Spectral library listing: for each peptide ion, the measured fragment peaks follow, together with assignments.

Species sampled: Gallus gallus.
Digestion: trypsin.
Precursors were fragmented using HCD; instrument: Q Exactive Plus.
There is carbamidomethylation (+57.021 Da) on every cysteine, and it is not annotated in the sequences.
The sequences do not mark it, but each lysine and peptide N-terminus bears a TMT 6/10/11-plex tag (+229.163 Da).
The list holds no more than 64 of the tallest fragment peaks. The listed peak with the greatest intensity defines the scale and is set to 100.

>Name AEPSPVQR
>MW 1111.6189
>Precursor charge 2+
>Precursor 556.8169
|Peak m/z|Relative intensity %|assignment|
|---|---|---|
|955.498|100||
|683.382|86|y6|
|175.119|66|y1|
|614.332|61|b4|
|430.249|55|b2|
|230.170|35|whole tag|
|301.206|28|b1|
|596.323|25|b4-H2O|
|810.454|22|b6|
|938.494|21||
|273.212|18|a1|
|286.150|18|y2-NH3|
|402.254|17|a2|
|883.459|17||
|782.461|16|a6|
|586.335|16|y5|
|954.492|14||
|482.271|12|y4-NH3|
|158.092|11|y1-NH3|
|812.424|11|y7|
|937.487|9||
|499.296|9|y4|
|116.070|9||
|347.192|9||
|268.140|9||
|269.124|8||
|112.087|7|imm(R-NH3)|
|547.810|7|parent-H2O^2+|
|463.306|6||
|101.071|6|imm(Q)|
|623.340|6||
|325.184|6|PVQ internal|
|303.177|6|y2|
|541.818|6||
|376.274|5||
|464.251|5||
|665.379|5||
|169.133|5|PV-CO internal|
|226.120|5||
|794.415|5|y7-H2O|
|197.128|5|PV internal|
|282.606|5||
|106.167|4||
|188.159|4||
|113.883|4||
|168.026|4||
|212.674|4||
//
Estimated confidence: very high